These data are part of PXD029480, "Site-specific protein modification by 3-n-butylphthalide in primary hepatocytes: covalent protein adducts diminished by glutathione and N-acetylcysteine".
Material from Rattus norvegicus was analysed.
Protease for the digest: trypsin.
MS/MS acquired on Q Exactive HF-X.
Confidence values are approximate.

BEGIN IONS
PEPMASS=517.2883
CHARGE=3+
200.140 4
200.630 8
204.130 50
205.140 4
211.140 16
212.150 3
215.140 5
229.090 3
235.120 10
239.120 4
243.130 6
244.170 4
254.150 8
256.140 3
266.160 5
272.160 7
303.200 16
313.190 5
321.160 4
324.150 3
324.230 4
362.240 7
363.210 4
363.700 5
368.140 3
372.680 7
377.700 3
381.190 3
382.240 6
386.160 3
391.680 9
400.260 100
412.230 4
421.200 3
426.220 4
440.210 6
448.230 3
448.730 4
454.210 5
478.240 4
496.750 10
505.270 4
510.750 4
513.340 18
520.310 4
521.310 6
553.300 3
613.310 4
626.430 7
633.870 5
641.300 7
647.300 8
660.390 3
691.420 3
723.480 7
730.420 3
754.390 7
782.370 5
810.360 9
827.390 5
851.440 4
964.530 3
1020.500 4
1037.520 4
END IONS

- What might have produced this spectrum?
  - WPHKDYPLIPVGK, probability 99%

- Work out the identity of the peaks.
  - 200.630: y4(2+)
- 235.120: PH internal
- 254.150: PVG internal
- 256.140: a2
- 266.160: HK internal
- 303.200: y3
- 324.150: b5-17(2+)
- 324.230: PLI internal
- 362.240: y7(2+)
- 381.190: HKD internal
- 400.260: y4
- 421.200: b3
- 454.210: b7-17(2+)
- 478.240: PHKD internal
- 510.750: b8-17(2+)
- 513.340: y5
- 626.430: y6
- 633.870: y11(2+)
- 647.300: b5-17
- 723.480: y7
- 810.360: b6-17
- 827.390: b6
- 1020.500: b8-17
- 1037.520: b8

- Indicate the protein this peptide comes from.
  Catalase (Cat, P04762), residues 303 to 315.

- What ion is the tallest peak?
  m/z 400.260 = y4; the last 4 residues (PVGK), charge 1+.

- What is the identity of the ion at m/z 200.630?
  The signal at m/z 200.630 is annotated y4(2+): the last 4 residues (PVGK), charge 2+.

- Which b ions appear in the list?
  b3, b6 and b8.